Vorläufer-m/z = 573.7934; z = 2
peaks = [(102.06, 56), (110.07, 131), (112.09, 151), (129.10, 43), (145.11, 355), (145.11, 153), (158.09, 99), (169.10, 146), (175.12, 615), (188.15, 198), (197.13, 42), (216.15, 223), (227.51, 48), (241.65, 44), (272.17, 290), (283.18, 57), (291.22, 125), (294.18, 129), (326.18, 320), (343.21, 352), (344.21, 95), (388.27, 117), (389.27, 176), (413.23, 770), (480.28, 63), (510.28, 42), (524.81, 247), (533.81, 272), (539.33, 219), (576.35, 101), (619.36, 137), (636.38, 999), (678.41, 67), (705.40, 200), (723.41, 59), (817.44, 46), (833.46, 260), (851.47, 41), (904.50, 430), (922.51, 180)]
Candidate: [iTRAQ4plex]-AQS[Phospho]PPVPAR (confidence 99%)
Modified residues: an iTRAQ 4-plex tag on the N-terminus and phosphorylation on S3
Elemental formula: C44[13C]3H80N14[15N]O16P
Precursor mass error: +0.6 ppm
Matched intensity: 69%
Protein match: Centrosome and spindle pole associated protein 1 (Cspp1, B2RX88)
Location: 867-875
Observed mass: 1145.572 Da
Order not shown by the fragments: P5-V6, P7-A8
Identified fragments: immonium R-NH3 = 112.09, tag ion = 145.11, y1-NH3 = 158.09, int PA = 169.10, y1 = 175.12, a1 = 188.15, int PV = 197.13, b1 = 216.15, int PPV = 294.18, y3-NH3 = 326.18, y3 = 343.21, b2 = 344.21, b3-H3PO4 = 413.23, b4-H3PO4 = 510.28, parent-H3PO4 2+ = 524.81, y5 = 539.33, y6-NH3 = 619.36, y6 = 636.38, y7-H3PO4 = 705.40, y8-H3PO4 = 833.46

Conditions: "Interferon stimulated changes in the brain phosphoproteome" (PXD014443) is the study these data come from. Species of origin: Mus musculus. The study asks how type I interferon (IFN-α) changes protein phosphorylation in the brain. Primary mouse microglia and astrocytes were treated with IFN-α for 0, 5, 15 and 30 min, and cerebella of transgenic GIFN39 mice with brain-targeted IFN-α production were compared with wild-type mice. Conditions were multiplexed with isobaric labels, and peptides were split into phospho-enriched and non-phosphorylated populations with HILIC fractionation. Peptides were produced with trypsin as the protease. Measured on Q Exactive.